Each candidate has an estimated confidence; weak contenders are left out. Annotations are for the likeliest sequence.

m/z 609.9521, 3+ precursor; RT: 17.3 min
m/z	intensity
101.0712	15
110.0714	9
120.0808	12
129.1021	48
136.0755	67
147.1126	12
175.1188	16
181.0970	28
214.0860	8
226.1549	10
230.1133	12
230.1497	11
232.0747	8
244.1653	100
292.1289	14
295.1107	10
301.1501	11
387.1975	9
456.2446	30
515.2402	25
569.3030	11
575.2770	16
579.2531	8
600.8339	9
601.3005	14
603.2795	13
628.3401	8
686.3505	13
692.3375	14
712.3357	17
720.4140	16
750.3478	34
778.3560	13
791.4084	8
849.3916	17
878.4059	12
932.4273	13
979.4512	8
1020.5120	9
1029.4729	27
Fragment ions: 147.1126 = y1 +K, 244.1653 = y2 +P, 456.2446 = y4 +PD, 603.2795 = y5 +M[+15.9949], 750.3478 = y6 +F, 878.4059 = y7 +Q, 979.4512 = y8 +T, 230.1497 = b2 +TK, 778.3560 = b8, 849.3916 = b9 +A, 129.1021 = y1-18, 226.1549 = y2-18, 686.3505 = y6-64, 515.2402 = b5-18, 932.4273 = b10-18, 230.1133 = internal TQ, 295.1107 = internal FM[+15.9949], 301.1501 = internal ATQ, 101.0712 = immonium Q, 120.0808 = immonium F
ID: TKSESTSGATQFM[+15.9949]PDPK
Estimated confidence: secure
PTMs: oxidation on M13 | Elemental formula: C76H122N20O30S | Mass error: -0.6 ppm | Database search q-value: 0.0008 | Taxon: Homo sapiens | Order not shown by the fragments: T1-K2, S3-G8, P14-D15

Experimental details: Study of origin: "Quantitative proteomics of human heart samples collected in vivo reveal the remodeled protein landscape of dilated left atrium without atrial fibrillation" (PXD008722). Organism(s): Homo sapiens. Sample details: material: right atrium biopsy; clinical group: mitral valve regurgitation; fraction: 3. The peptides result from digestion with trypsin. Fragmentation: HCD; instrument: Q Exactive.